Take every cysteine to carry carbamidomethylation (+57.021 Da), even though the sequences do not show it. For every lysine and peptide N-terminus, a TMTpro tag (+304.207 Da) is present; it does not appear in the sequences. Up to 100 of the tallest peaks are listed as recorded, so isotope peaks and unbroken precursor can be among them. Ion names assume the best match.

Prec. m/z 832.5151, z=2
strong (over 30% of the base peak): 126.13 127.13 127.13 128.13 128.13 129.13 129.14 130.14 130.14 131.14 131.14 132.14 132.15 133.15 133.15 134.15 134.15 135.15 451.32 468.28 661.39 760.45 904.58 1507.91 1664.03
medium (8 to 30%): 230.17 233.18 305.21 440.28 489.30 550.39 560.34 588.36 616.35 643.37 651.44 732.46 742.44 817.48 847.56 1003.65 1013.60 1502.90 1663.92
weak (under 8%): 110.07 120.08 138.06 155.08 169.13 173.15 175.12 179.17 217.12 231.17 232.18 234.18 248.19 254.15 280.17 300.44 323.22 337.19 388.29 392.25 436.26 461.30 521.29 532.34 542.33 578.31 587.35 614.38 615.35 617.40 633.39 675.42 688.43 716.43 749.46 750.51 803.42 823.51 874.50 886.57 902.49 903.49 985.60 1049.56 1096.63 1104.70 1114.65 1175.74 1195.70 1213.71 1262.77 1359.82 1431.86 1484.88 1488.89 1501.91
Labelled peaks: y1 at 451.32; y2 at 550.39; y3 at 651.44; y4 at 750.51; y5 at 847.56; y6 at 904.58; y7 at 1003.65; y8 at 1104.70; y9 at 1175.74; y10 at 1262.77; b2 at 489.30; b3 at 560.34; b4 at 661.39; b5 at 760.45; b6 at 817.48; b8 at 1013.60; b9 at 1114.65; b10 at 1213.71; y6-H2O at 886.57; b3-H2O at 542.33; b4-H2O at 643.37; b5-H2O at 742.44; b9-H2O at 1096.63; b10-H2O at 1195.70; a2 at 461.30; a3 at 532.34; a4 at 633.39; a5 at 732.46; a8 at 985.60; precursor-H2O 2+ at 823.51; precursor at 1664.03; internal GP at 155.08; internal VGP at 254.15; intact tag at 305.21; reporter ion at 126.13; reporter ion at 127.13; reporter ion at 127.13; reporter ion at 128.13; reporter ion at 128.13; reporter ion at 129.13; reporter ion at 129.14; reporter ion at 130.14; reporter ion at 130.14; reporter ion at 131.14; reporter ion at 131.14; reporter ion at 132.14; reporter ion at 132.15; reporter ion at 133.15; reporter ion at 133.15; reporter ion at 134.15; reporter ion at 134.15; reporter ion at 135.15
Potential peptides:
1. PSATVGPVTVK [0.99]
Modifications: only the fixed ones
Calculated mass: 1663.0166 Da
Bonds covered: 10 of 10
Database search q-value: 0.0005
Protein match: Titin (TTN, Q8WZ42)
Residues: 17029-17039
Residues the ladder does not order: none

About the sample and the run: The sample analysed here came from Homo sapiens. Digest: trypsin. The measurements were made on Q Exactive HF-X. Processing: isotope clusters collapsed and converted to charge 1; other peaks left as measured.